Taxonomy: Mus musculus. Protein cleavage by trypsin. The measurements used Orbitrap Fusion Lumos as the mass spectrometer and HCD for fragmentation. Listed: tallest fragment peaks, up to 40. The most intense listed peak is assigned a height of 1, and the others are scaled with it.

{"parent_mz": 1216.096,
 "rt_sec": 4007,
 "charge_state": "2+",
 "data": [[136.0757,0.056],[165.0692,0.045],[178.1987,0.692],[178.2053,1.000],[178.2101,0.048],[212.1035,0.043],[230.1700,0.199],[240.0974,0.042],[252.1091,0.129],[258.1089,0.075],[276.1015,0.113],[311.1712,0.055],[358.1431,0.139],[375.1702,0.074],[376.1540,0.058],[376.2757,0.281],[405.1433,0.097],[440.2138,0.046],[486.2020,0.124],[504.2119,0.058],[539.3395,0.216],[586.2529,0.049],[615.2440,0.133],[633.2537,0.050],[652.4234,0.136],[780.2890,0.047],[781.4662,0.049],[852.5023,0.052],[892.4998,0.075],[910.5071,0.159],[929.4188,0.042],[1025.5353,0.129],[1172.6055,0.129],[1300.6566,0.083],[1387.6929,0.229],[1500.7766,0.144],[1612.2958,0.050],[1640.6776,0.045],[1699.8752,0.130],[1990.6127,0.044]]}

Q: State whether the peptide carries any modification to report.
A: Yes, oxidation on M3 and a TMT 6/10/11-plex tag on K18.

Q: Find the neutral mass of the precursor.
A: 2430.177 Da, found by subtracting 1.00728 from the m/z and multiplying the difference by 2.

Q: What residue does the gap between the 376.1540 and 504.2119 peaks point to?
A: Observed difference: 128.0579. Matching residue: glutamine (Q). Residue mass: 128.0586.

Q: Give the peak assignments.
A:
imm. Y 136.0757
cleaved tag 230.1700
int QE-H2O 240.0974
int QE 258.1089
int M(+15.99)Q 276.1015
b3-H2O+ 358.1431
int VM(+15.99)Q 375.1702
b3+ 376.1540
y1+ 376.2757
int M(+15.99)QE 405.1433
b4-CH4SO+ 440.2138
b4-H2O+ 486.2020
b4+ 504.2119
y2+ 539.3395
b5-H2O+ 615.2440
b5+ 633.2537
y3+ 652.4234
y4+ 781.4662
y5-H2O+ 892.4998
y5+ 910.5071
y6+ 1025.5353
y7+ 1172.6055
y8+ 1300.6566
y9+ 1387.6929
y10+ 1500.7766
y12+ 1699.8752

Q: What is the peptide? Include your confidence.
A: {"EVM(+15.99)QEVAQLSQFDEELYK(+229.16)": 0.99}